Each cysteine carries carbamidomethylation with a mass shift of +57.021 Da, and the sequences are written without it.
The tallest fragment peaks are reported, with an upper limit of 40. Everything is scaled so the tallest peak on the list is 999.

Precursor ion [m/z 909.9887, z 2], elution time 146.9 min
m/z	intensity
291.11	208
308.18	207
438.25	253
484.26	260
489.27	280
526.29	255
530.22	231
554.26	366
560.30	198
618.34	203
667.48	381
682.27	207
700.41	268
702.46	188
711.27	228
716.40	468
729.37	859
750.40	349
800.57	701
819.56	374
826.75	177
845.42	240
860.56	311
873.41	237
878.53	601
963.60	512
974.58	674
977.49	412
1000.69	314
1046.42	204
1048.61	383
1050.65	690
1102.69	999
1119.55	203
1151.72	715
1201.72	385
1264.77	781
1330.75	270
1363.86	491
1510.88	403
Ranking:
1) NFVQEVQGGSAAAASAALK 0.90
Mods: none | Precursor mass error: +19.6 ppm | Share of listed intensity explained: 27% | Measured neutral mass: 1817.963 Da | Residues whose order the peaks leave open: N1-Q4, A14-K19
Labelled peaks: b4 or y5 at 489.27, y6 at 560.30, b5 at 618.34, b6-NH3 at 700.41, y8 at 702.46, b7 at 845.42, y10 at 860.56, y12 at 974.58, b10 at 1046.42, y13 at 1102.69, y14 at 1201.72, y15 at 1330.75

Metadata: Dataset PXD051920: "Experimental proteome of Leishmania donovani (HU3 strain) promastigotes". The biological source of the sample is Leishmania donovani. Experimental condition: strain: HU3; material: promastigote cells; time: mid-logarithmic growth phase; medium: RPMI with 10% fetal bovine serum and hemin. Enzyme used for proteolysis: trypsin. Analysis was carried out on LTQ Orbitrap Velos. Low-resolution MS/MS; allow 0.5 m/z on fragment masses.